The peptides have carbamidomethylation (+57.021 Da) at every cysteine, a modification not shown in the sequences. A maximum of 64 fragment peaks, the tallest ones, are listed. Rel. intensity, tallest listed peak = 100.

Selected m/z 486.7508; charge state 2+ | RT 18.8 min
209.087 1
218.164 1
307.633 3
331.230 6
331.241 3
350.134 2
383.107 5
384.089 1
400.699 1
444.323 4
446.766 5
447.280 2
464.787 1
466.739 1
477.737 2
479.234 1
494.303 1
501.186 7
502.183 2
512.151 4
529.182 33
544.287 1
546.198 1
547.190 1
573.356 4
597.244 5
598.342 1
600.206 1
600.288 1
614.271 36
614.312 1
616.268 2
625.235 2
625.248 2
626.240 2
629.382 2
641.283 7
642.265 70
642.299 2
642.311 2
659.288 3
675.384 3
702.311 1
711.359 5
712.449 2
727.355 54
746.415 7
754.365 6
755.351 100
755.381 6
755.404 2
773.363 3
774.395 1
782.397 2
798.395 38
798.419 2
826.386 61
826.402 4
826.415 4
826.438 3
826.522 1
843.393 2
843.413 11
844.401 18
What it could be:
1) Y[+79.9663]RELLAK 98%
Mods: phosphorylation on Y1; Precursor error: +3.0 ppm; Matched intensity: 74%; Protein match: Calpastatin (CAST, P20810); Location: 205-211; Taxon: Homo sapiens; Measured neutral mass: 971.487 Da
Matched peaks: y3 at 331.230, b2-NH3 at 383.107, y4 at 444.323, p-H2O++ at 477.737, a3 at 501.186, b3-NH3 at 512.151, b3 at 529.182, y5 at 573.356, a4 at 614.271, b4-NH3 at 625.235, b4 at 642.265, a5 at 727.355, b5 at 755.351, a6 at 798.395, b6 at 826.386

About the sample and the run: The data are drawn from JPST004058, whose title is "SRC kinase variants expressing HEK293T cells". The sample originates from Homo sapiens. Recorded for this sample: strain: HEK293T; material: cell lysate; extract: TiO2 phosphopeptide enrichment. Digestion was done with trypsin.